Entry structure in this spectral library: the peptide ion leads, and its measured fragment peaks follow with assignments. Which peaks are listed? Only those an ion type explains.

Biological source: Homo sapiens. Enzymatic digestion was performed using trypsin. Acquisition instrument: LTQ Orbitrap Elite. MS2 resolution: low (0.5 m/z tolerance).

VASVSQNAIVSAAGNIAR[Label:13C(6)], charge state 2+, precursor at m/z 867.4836
1. 365.18 48 [y3]
2. 479.28 51 [y4]
3. 536.31 280 [y5]
4. 537.29 41 [y5 13C]
5. 607.42 314 [y6]
6. 678.45 212 [y7]
7. 739.32 149 [b8-H2O or y15++]
8. 765.46 999 [y8]
9. 766.49 99 [y8 13C]
10. 782.43 111 [y16++]
11. 846.55 197 [y9-H2O]
12. 852.44 236 [b9-H2O]
13. 969.66 219 [b10]
14. 977.73 420 [y10]
15. 978.87 183 [y10 13C]
16. 1048.76 190 [y11]
17. 1109.59 95 [b12-H2O]
18. 1127.83 69 [b12]
19. 1162.74 273 [y12]
20. 1163.74 104 [y12 13C]
21. 1180.64 87 [b13-H2O]
22. 1198.67 100 [b13]
23. 1290.74 104 [y13]
24. 1369.69 44 [b15]
25. 1377.78 246 [y14]
26. 1482.89 54 [b16]
Reliability: near certain, 99%

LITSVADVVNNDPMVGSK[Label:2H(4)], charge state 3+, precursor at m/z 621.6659
1. 199.12 39 [a2]
2. 227.05 66 [b2]
3. 277.17 21 [y3-H2O]
4. 295.10 140 [y3]
5. 311.67 37 [y6++]
6. 328.21 56 [b3]
7. 394.23 142 [y4]
8. 395.38 31 [y4 13C]
9. 449.85 45 [b9++]
10. 483.46 140 [y9++]
11. 514.44 68 [b5]
12. 532.76 91 [y10++]
13. 582.70 109 [y11++]
14. 604.34 999 [y6-H2O]
15. 605.36 230 [y6-H2O 13C]
16. 675.42 71 [y13++]
17. 682.41 51 [b7-H2O]
18. 700.47 89 [b7]
19. 726.61 105 [b14-H2O++]
20. 737.39 108 [y7]
21. 781.52 105 [b8-H2O]
22. 785.22 147 [b15++]
23. 799.57 128 [b8]
24. 810.37 238 [y16-NH3++ or y16-H2O++]
25. 819.21 473 [y16++]
26. 851.42 79 [y8]
27. 857.38 85 [b17++]
28. 880.61 69 [b9-H2O]
29. 881.57 42 [b9-H2O 13C]
30. 898.57 42 [b9]
31. 965.58 139 [y9]
32. 966.48 56 [y9 13C]
33. 1064.66 21 [y10]
Reliability: near certain, 99%